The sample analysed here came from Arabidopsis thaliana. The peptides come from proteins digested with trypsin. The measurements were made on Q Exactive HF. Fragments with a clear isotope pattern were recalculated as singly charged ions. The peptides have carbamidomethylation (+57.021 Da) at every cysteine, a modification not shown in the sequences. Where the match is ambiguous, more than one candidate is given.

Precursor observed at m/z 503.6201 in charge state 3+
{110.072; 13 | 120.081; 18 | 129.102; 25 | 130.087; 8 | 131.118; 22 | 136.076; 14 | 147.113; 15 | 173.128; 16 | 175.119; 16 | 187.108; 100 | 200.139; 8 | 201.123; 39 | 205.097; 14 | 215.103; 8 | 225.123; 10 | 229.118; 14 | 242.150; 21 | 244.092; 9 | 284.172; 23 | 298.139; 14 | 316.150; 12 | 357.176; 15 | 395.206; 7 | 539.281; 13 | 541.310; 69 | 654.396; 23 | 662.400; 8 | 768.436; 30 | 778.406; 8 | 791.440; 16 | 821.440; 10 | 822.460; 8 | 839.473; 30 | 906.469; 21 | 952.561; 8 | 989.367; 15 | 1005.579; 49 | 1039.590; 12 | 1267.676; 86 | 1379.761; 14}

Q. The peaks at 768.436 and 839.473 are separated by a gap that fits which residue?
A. The distance between the peaks is 71.037, which fits the residue mass of alanine (A), 71.037.

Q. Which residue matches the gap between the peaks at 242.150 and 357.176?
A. That is a gap of 115.026, so it matches aspartate (D) (residue mass 115.027).

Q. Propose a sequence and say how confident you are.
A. LQDLSLANIGSIHK (secure, 99%)

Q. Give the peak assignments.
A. 541.31 -> y5 | 201.12 -> LS internal | 839.47 -> y8 | 768.44 -> y7 | 129.10 -> y1-H2O | 654.40 -> y6 | 284.17 -> y2 | 242.15 -> b2 | 173.13 -> LS-CO internal | 147.11 -> y1 | 357.18 -> b3 | 298.14 -> DLS-H2O internal | 229.12 -> DL internal | 539.28 -> b5-H2O | 110.07 -> imm H | 316.15 -> DLS internal | 1039.59 -> y10 | 225.12 -> b2-NH3 | 244.09 -> QD internal | 952.56 -> y9 | 130.09 -> y1-NH3 | 395.21 -> GSIH internal

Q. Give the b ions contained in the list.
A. b2 and b3.

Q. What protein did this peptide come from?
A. EMB2765 (AXX17_At2g35650, A0A178VV92), residues 395 to 408 (other genes whose proteins hold it: 4).